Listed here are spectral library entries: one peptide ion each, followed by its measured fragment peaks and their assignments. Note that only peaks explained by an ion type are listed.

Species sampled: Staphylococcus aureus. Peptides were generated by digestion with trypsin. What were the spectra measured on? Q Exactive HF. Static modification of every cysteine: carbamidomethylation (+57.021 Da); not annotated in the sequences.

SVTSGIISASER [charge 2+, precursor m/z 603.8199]
84.045 60 Imm-E-H2O
86.097 300 Imm-L/I
102.056 27 Imm-E
112.087 30 Imm-R-NH3
143.118 125 internal-GI-CO
158.093 136 y1-NH3
159.113 999 a2
161.092 82 internal-TS-CO
171.077 123 internal-TS-H2O
171.113 40 internal-GI
173.129 28 internal-VT-CO
175.119 268 y1
183.113 39 internal-VT-H2O
187.108 343 b2
189.087 79 internal-TS
201.124 72 internal-VT
217.082 55 internal-SE
227.176 34 internal-II
228.098 163 internal-TSG-H2O
246.109 130 internal-TSG
258.145 55 internal-SGI
270.145 80 b3-H2O
287.135 33 y2-NH3
288.156 73 b3
304.162 28 y2
359.193 64 internal-TSGI
374.167 63 y3-NH3
391.194 51 y3
414.199 63 b5-H2O
462.231 99 y4
532.236 37 y5-NH3
549.263 420 y5
644.336 35 y6-H2O
662.347 560 y6
775.431 103 y7
832.453 288 y8
919.485 223 y9
1020.533 257 y10
How sure: 99%

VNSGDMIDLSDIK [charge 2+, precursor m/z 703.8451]
104.053 782 Imm-M
129.102 873 y1-H2O
130.086 525 y1-NH3
147.113 999 y1
186.124 217 a2
197.092 612 b2-NH3
214.119 776 b2
260.088 489 internal-SGD
260.197 902 y2
316.150 639 internal-DLS
360.159 326 internal-DMI
375.224 248 y3
391.128 258 internal-SGDM
431.177 400 internal-DLSD
462.256 488 y4
575.339 532 y5
690.367 805 y6
803.454 385 y7
934.490 243 y8
1106.538 259 y10
1193.572 207 y11
How sure: 99%

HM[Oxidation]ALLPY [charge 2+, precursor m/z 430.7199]
70.066 999 Imm-P
86.097 520 Imm-L/I
104.053 49 Imm-M
110.072 280 Imm-H
136.076 170 Imm-Y
182.081 25 y1
219.080 63 internal-M[Oxidation]A
221.103 71 b2-CH4SO
279.134 500 y2
285.102 188 b2
292.141 75 b3-CH4SO
332.164 64 internal-M[Oxidation]AL
338.128 52 b3-H2O
356.139 186 b3
405.224 73 b4-CH4SO
441.228 84 a4
469.223 209 b4
518.309 38 b5-CH4SO
554.313 32 a5
582.307 59 b5
How sure: 95%

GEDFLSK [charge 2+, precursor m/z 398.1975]
60.045 169 Imm-S
84.045 338 Imm-E-H2O
84.081 636 Imm-K-NH3
86.097 727 Imm-L/I
101.108 79 Imm-K
102.055 593 Imm-E
120.081 612 Imm-F
129.102 784 y1-H2O
130.086 451 y1-NH3
147.113 645 y1
159.077 999 a2
187.072 394 b2
216.135 221 y2-H2O
234.145 901 y2
302.098 58 b3
347.229 235 y3
376.186 64 internal-DFL
494.297 80 y4
609.324 88 y5
How sure: 98%

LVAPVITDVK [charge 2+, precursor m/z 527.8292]
74.061 27 Imm-T
84.081 221 Imm-K-NH3
86.097 999 Imm-L/I
129.102 227 y1-H2O
130.086 113 y1-NH3
147.113 169 y1
185.165 368 a2
213.160 260 b2
246.181 131 y2
268.166 51 internal-VAP
310.212 44 internal-PVI
462.256 72 y4
575.339 83 y5
674.410 38 y6
771.460 52 y7
842.498 34 y8
How sure: 99%